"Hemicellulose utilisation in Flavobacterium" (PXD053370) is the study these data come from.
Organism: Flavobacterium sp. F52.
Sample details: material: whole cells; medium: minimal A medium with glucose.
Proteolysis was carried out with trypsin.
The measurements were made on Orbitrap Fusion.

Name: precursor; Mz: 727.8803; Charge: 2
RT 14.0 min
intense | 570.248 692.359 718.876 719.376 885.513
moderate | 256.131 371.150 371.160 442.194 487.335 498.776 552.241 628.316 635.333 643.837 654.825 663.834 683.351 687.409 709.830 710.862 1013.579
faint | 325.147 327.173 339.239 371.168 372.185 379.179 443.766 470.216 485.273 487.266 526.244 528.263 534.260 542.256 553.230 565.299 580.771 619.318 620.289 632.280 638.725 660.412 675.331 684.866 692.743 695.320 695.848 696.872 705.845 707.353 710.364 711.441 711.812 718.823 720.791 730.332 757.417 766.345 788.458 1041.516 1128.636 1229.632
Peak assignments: y13^2+ = 692.36, y8 = 885.51, precursor-NH3^2+ = 719.38, precursor-H2O^2+ = 718.88, b6 = 570.25, y12^2+ = 643.84, b5 = 442.19, y4 = 487.34, y9 = 1013.58, y6 = 687.41, y13-H2O^2+ = 683.35, y9-NH3^2+ = 498.78, y12-NH3^2+ = 635.33, b6-H2O = 552.24, b13^2+ = 654.83, y7 = 788.46, b4 = 327.17, a6 = 542.26, y11 = 1229.63, b6-NH3 = 553.23
What it could be:
1. APGTDQPTAEAIRK - 0.99
Mods: none
Formula: C61H103N19O22
Theoretical neutral mass: 1453.7525 Da
Precursor mass error: -4.4 ppm
Matched intensity: 62%
Bond coverage: 10 of 13
Neutral mass: 1453.746 Da
Order not shown by the fragments: A9-E10, A11-R13